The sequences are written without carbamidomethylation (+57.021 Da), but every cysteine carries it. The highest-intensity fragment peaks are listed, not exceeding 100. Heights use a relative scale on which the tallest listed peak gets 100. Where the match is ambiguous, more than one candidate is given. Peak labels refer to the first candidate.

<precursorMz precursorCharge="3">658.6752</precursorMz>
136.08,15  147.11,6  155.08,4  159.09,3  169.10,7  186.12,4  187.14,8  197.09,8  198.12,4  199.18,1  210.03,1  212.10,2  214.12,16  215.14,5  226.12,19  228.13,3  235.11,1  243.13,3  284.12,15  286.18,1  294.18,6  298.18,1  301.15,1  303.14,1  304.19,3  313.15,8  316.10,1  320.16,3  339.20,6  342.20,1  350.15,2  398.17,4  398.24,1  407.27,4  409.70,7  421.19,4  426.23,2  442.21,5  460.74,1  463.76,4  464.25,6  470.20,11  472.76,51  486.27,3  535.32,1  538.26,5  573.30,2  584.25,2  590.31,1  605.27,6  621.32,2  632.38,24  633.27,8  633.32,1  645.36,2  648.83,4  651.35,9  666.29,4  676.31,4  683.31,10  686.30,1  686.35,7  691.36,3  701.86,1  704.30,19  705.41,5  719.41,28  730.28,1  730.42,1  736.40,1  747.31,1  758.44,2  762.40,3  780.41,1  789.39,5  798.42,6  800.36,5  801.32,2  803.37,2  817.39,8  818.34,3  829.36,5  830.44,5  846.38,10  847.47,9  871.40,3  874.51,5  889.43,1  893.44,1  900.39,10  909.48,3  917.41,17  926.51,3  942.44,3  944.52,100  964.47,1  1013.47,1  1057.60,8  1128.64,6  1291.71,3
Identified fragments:
147.11: y1
294.18: y2
407.27: y3
535.32: y4
632.38: y5
719.41: y6
847.47: y7
944.52: y8
472.76: y8^2
1057.60: y9
1128.64: y10
1291.71: y11
214.12: b2
683.31: b6
846.38: b7
917.41: b8
830.44: y7-NH3
926.51: y8-H2O
463.76: y8-H2O^2
464.25: y8-NH3^2
197.09: b2-NH3
666.29: b6-NH3
829.36: b7-NH3
900.39: b8-NH3
1013.47: b9-NH3
186.12: a2
889.43: a8
155.08: internal-PG
198.12: internal-PQ-CO
212.10: internal-NP
226.12: internal-PQ
235.11: internal-YA
284.12: internal-PGE
313.15: internal-PQS
339.20: internal-LPQ
350.15: internal-WY
398.17: internal-NPGE
421.19: internal-WYA
426.23: internal-LPQS
470.20: internal-PGEW
486.27: internal-PQLF
538.26: internal-PQSPQ
633.27: internal-PGEWY
651.35: internal-PQSPQL
704.30: internal-PGEWYA
136.08: Y immonium
159.09: W immonium
Best match: VNPGEWYALPQSPQLFK, probability 99%
Chemical formula: C94H136N22O25; Calculated mass: 1973.0047 Da; Error: -0.5 ppm; Intensity explained: 77%; Backbone bonds with an ion: 12 of 16; Organism: Synechocystis sp.; Observed mass: 1973.004 Da; Stretches of unproven order: V1-N2, P3-W6

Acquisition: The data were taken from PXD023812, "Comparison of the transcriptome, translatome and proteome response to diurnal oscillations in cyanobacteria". Organism(s): Synechocystis sp. PCC 6803 substr. GT-I. The sample: strain: PCC 6803 substrain GT-I; material: cells; medium: BG-11; setting: turbidostat photobioreactor, artificial day-night light regime, 7% CO2. The peptides result from digestion with trypsin. How were the spectra acquired? On Q Exactive HF, using HCD.